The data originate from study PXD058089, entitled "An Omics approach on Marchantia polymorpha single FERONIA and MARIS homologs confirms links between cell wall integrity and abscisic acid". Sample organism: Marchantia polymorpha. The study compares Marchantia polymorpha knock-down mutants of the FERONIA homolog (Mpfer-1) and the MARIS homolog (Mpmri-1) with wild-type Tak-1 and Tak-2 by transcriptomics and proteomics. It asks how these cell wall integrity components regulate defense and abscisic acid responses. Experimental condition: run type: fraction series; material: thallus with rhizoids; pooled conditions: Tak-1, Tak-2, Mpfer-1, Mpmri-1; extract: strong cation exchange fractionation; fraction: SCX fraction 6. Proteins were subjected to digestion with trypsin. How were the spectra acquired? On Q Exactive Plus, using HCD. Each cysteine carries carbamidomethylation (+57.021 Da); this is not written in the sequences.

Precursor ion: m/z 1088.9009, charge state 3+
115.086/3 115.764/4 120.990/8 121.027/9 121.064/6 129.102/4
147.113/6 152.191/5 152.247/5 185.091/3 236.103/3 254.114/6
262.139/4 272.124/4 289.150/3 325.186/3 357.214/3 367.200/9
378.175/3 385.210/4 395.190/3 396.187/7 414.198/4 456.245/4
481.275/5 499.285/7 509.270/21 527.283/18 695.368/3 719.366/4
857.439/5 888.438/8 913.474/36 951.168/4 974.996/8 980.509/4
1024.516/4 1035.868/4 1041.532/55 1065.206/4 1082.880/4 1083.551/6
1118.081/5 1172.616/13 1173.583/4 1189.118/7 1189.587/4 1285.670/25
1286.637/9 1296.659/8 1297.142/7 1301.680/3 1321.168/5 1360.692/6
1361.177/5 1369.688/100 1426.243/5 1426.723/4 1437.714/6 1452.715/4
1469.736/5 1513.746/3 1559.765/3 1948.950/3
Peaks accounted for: y1 = 147.113 | y2 = 262.139 | y8 = 888.438 | y15 = 1437.714 | y15^2 = 719.366 | y19 = 1948.950 | y19^2 = 974.996 | y20^2 = 1024.516 | y23^2 = 1172.616 | y25^2 = 1285.670 | y26^2 = 1321.168 | y27^2 = 1369.688 | y28^2 = 1426.243 | y29^2 = 1469.736 | y31^3 = 1041.532 | b5 = 414.198 | b6 = 527.283 | b8 = 695.368 | b23^2 = 1118.081 | b25^2 = 1189.118 | b30^2 = 1452.715 | b32^2 = 1559.765 | y1-H2O = 129.102 | y11-H2O = 1083.551 | y27-H2O^2 = 1360.692 | y27-NH3^2 = 1361.177 | b5-H2O = 396.187 | b6-H2O = 509.270 | a2 = 115.086 | a6 = 499.285 | prec-H2O^3 = 1082.880 | internal PS = 185.091 | internal PSS-H2O = 254.114 | internal PSS = 272.124 | internal PAPE = 395.190
Proposed peptide: AAPSSLPAPEPAKVPEREPPAAAAAPSSQQVDK (0.90)
Modified residues: none; Monoisotopic mass: 3263.6786 Da; Cleavages seen: 15 of 32; Organism: Marchantia polymorpha; Neutral mass: 3263.681 Da; Residues the ladder does not order: P3-S4, P9-E10, P11-K13, P15-E18, P19-A23, P26-Q30